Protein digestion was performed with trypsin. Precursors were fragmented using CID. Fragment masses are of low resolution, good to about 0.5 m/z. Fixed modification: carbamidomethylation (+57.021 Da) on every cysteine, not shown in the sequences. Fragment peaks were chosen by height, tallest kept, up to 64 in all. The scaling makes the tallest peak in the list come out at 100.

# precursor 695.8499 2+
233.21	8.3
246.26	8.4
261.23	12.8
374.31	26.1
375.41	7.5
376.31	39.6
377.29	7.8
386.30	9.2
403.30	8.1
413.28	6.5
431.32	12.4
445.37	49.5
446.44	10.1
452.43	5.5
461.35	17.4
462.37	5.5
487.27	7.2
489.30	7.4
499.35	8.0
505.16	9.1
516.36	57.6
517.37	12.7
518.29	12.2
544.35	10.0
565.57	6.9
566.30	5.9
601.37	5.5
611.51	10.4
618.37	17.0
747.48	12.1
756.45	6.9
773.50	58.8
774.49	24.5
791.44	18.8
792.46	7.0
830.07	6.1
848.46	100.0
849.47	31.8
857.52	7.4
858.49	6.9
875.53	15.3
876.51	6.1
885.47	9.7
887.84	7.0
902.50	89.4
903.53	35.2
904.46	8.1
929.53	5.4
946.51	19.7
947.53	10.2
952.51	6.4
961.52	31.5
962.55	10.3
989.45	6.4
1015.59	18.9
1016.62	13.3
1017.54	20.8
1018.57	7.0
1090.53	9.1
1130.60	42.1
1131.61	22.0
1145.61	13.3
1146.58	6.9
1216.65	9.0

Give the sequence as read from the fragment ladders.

Precursor: m/z 695.8499; charge: 2+; neutral mass: 1389.685 Da.

y ladder as read from the C-terminus, with water plus a proton (19.018) as the base:
y2 246.26: +227.24 = a gap that could be A + R, or K/Q + V, or L/I + N
y3 374.31: +128.05 = K/Q
y4 445.37: +71.06 = A
y5 516.36: +70.99 = A
y7 773.50: +257.14 = a gap that could be A + W, or C(+57.02) + P, or E + K/Q, or R + T
y8 902.50: +129.00 = E
y9 1015.59: +113.09 = L/I
y10 1130.60: +115.01 = D
Remaining mass between the last y ion and MH+: 260.09 = a gap that could be E + M, or F + L/I, or L/I + M(+15.99), or P + Y

b ions read from the N-terminal end; the starting point is a proton (1.007):
b2 261.23: +260.22 = a gap that could be E + M, or F + L/I, or L/I + M(+15.99), or P + Y
b3 376.31: +115.08 = D
b4 489.30: +112.99 = L/I
b5 618.37: +129.07 = E
b6 747.48: +129.11 = E
b7 875.53: +128.05 = K/Q
b8 946.51: +70.98 = A
b9 1017.54: +71.03 = A
b10 1145.61: +128.07 = K/Q
b11 1216.65: +71.04 = A
Going from the last b ion to the whole peptide (MH+ minus water): 156.03 = R

Combined: <gap 260.22>DLEE(K/Q)AA(K/Q)AR. These steps give only the mass of each gap. Leu and Ile weigh the same, so both are written L.

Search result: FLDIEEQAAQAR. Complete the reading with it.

Gap 260.22 -> FL (260.152)
Peptide mass: 1389.689 Da (calculated).

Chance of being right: 99%
Explained peaks:
902.50  y8
773.50  y7
516.36  y5
445.37  y4
1130.60  y10
376.31  b3
903.53  y8 isotope
374.31  y3
774.49  y7 isotope
1131.61  y10 isotope
1017.54  b9
946.51  b8
1015.59  y9
461.35  a4
618.37  b5
875.53  b7
1016.62  y9 isotope
1145.61  b10
261.23  b2
517.37  y5 isotope
747.48  b6
947.53  b8 isotope
446.44  y4 isotope
885.47  y8-NH3
1216.65  b11
246.26  y2
233.21  a2
377.29  b3 isotope
375.41  y3 isotope
857.52  b7-H2O
489.30  b4
1018.57  b9 isotope
756.45  y7-NH3
1146.58  b10 isotope
876.51  b7 isotope
601.37  b5-NH3
929.53  b8-NH3